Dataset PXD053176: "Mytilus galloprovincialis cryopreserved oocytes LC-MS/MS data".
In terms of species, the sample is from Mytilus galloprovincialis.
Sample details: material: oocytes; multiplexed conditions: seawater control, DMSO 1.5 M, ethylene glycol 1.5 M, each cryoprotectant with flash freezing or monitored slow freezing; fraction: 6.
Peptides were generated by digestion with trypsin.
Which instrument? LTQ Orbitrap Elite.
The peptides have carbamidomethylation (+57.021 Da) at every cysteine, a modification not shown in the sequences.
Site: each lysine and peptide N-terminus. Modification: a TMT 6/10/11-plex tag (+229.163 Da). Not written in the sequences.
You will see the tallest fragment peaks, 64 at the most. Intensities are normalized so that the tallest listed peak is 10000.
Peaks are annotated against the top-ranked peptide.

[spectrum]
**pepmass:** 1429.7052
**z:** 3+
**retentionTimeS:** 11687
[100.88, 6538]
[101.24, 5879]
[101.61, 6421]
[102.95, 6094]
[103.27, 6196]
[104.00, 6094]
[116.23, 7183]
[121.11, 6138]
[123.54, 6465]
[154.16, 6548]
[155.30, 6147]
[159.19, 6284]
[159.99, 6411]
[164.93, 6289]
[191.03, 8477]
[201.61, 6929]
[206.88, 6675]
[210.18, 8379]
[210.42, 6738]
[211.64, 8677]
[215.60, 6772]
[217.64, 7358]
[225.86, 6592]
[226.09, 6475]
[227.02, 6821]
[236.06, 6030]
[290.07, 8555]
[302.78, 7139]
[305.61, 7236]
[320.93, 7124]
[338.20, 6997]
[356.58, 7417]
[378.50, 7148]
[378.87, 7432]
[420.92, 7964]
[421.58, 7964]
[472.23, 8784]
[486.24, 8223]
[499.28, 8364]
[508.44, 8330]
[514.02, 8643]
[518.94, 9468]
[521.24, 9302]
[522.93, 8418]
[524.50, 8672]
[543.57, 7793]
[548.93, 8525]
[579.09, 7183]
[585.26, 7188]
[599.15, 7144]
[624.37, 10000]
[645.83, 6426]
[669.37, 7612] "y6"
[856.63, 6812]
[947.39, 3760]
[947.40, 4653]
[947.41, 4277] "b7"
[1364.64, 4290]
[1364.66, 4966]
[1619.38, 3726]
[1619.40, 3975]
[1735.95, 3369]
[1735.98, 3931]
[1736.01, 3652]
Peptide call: GDMNNADILCAFQAPQITQCFVEGIVDQPRPPSNVR
P(correct): 0.60
Alternatives: none